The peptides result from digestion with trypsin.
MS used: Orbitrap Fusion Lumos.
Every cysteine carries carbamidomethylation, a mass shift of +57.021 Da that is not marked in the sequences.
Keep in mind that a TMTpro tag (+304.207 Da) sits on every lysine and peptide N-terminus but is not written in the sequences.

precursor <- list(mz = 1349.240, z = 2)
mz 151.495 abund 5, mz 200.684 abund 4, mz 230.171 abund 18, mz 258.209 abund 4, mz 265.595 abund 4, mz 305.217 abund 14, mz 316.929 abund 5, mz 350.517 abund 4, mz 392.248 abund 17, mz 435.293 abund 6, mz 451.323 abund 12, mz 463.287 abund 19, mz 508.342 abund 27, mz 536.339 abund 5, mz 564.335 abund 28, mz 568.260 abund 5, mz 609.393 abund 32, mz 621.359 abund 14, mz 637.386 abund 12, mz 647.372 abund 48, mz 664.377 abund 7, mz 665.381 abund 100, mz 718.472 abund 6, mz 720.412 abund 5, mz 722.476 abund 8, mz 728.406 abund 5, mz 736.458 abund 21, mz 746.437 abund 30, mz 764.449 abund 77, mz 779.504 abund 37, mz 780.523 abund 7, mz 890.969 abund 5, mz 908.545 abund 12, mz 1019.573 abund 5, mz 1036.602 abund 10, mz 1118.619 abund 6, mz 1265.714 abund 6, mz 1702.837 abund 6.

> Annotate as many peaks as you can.
y1+ (451.32); y2+ (508.34); y3+ (609.39); y4+ (722.48); y5+ (779.50); y6+ (908.55); y7+ (1036.60); y9+ (1265.71); b1+ (392.25); b2+ (463.29); b3+ (564.34); b4+ (665.38); b5+ (764.45); y7-NH3+ (1019.57); b4-H2O+ (647.37); b5-H2O+ (746.44); a2+ (435.29); a3+ (536.34); a4+ (637.39); a5+ (736.46); intact tag (305.22)

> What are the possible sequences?
SATTVPSGLGAGEQTQEGLTGK (very strong, 99%)